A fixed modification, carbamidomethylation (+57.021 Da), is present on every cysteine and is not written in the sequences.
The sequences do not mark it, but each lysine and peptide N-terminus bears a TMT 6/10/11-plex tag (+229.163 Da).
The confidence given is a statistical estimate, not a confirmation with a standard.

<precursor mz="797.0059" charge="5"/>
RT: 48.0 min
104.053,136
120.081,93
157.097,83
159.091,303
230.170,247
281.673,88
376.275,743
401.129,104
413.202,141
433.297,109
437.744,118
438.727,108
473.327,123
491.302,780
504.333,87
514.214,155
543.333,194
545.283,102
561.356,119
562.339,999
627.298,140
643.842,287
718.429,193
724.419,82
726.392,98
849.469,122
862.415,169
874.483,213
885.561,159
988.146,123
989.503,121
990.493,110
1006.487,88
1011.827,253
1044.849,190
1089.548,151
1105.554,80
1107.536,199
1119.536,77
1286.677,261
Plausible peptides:
* ALEM[Oxidation]DGWTDDEDKGTVLVGFGHNAVMGVADK	highly likely, 90%
Modifications: oxidation on M4; Molecular formula: C165[13C]12H277N40[15N]3O56S2; Theoretical neutral mass: 3979.9904 Da; Error: +0.7 ppm; Intensity explained: 63%; Backbone bonds with an ion: 11 of 30; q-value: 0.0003; Observed mass: 3979.993 Da; Order not shown by the fragments: A1-E3, M4-G6, W7-V16, L17-N23
Explained peaks:
m/z 104.05: immonium M
m/z 120.08: immonium F
m/z 157.10: internal-VG
m/z 159.09: immonium W
m/z 230.17: cleaved tag
m/z 281.67: y3++
m/z 376.28: y1
m/z 491.30: y2
m/z 543.33: b3
m/z 562.34: y3
m/z 718.43: y5
m/z 849.47: y6
m/z 862.42: b6
m/z 988.15: b23+++
m/z 1011.83: b24+++
m/z 1044.85: b25+++
m/z 1107.54: b27+++
m/z 1119.54: b16++

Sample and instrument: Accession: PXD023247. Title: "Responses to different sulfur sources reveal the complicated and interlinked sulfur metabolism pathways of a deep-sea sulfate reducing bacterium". The sample was prepared from Oceanidesulfovibrio marinus. Sample conditions: run type: fraction series; strain: CS1; material: cells. Protease for the digest: trypsin. Instrument: Q Exactive Plus (fragmentation by HCD).